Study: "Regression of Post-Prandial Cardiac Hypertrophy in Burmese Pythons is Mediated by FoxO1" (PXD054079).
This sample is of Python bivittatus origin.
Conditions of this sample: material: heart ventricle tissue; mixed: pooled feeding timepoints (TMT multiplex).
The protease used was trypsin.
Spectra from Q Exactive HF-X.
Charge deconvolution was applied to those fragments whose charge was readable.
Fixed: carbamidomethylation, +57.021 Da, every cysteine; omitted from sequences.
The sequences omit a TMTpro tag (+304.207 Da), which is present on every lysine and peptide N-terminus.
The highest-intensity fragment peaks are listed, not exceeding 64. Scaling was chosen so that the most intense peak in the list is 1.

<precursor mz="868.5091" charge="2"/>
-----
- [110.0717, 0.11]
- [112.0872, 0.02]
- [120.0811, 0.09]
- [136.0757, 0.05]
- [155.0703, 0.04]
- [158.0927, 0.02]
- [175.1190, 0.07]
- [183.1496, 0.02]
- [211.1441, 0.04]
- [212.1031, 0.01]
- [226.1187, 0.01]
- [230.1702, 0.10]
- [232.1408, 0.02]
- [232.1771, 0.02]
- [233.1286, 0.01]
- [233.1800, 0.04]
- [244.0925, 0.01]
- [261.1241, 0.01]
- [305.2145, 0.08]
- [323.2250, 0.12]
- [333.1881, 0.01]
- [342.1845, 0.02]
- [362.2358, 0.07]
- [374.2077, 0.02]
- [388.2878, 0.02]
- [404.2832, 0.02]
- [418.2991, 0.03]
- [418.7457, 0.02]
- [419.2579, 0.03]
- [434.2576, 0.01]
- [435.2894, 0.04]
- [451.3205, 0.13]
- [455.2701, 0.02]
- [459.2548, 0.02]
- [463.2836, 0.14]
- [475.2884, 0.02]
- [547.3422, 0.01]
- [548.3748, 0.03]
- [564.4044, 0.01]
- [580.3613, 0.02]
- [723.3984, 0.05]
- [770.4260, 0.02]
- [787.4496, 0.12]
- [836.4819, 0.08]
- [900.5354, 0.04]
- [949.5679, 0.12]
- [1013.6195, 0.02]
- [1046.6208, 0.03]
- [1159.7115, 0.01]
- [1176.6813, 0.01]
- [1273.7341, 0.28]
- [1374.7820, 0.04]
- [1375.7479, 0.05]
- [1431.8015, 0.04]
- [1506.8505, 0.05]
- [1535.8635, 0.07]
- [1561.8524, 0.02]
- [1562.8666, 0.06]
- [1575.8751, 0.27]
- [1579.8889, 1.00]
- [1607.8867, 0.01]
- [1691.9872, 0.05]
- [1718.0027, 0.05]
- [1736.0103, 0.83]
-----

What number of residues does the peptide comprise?
The peptide is 13 residues long.

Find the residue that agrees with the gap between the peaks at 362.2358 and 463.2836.
They sit 101.0478 apart, and that matches threonine (T) (residue mass 101.0477).

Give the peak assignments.
* 175.12 = y1 +R
* 232.14 = y2 +G
* 333.19 = y3 +T
* 787.45 = y7
* 900.54 = y8 +L
* 1013.62 = y9 +L
* 1176.68 = y10 +Y
* 1273.73 = y11 +P
* 1374.78 = y12 +T
* 362.24 = b1 +G
* 463.28 = b2 +T
* 723.40 = b4 +PY
* 836.48 = b5 +L
* 949.57 = b6 +L
* 1046.62 = b7 +P
* 1159.71 = b8 +L
* 158.09 = y1-17
* 770.43 = y7-17
* 435.29 = a2
* 1736.01 = precursor
* 342.18 = internal-PLM
* 374.21 = internal-PYL
* 455.27 = internal-LPLM
* 112.09 = immonium R-17
* 136.08 = immonium Y
* 305.21 = cleaved tag

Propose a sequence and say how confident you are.
GTPYLLPLMLTGR - confident

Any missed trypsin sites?
It has none.

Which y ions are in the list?
y1, y2, y3, y7, y8, y9, y10, y11 and y12.

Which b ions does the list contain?
b1, b2, b4, b5, b6, b7 and b8.

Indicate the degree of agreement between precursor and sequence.
By calculation the m/z is 868.5086, which means an error of +0.5 ppm.